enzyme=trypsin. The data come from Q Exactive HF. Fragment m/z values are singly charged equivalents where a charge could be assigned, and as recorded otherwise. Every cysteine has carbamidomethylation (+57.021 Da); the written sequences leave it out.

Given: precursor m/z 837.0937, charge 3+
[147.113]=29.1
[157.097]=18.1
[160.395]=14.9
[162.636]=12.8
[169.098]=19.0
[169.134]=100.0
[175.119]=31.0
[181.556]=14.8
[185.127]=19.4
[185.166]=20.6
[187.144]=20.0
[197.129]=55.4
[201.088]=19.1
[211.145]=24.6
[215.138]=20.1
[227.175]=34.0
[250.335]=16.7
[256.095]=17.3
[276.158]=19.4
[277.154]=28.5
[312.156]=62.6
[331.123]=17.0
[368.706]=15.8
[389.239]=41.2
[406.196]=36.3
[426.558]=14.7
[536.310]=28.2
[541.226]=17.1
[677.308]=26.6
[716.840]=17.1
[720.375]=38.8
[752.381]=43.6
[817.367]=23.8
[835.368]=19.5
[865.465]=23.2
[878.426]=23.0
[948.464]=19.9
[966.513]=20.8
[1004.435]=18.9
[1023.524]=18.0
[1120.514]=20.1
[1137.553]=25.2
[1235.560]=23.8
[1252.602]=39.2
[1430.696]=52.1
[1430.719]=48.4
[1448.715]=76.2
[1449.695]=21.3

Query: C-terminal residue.
Lysine, i.e. K.

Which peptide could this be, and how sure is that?
GTDGVEYLLIPVDNGTLTDFLEK, 99%

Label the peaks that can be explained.
- 1448.715: y13
- 312.156: int. PVD
- 1430.719: y13-H2O
- 752.381: y6
- 389.239: y3
- 1252.602: y11
- 406.196: int. EYL
- 147.113: y1
- 536.310: y4
- 817.367: b8-H2O
- 1235.560: y11-NH3
- 865.465: y7
- 966.513: y8
- 948.464: b9
- 276.158: y2
- 1023.524: y9
- 256.095: b3-H2O
- 541.226: b6-H2O
- 331.123: b4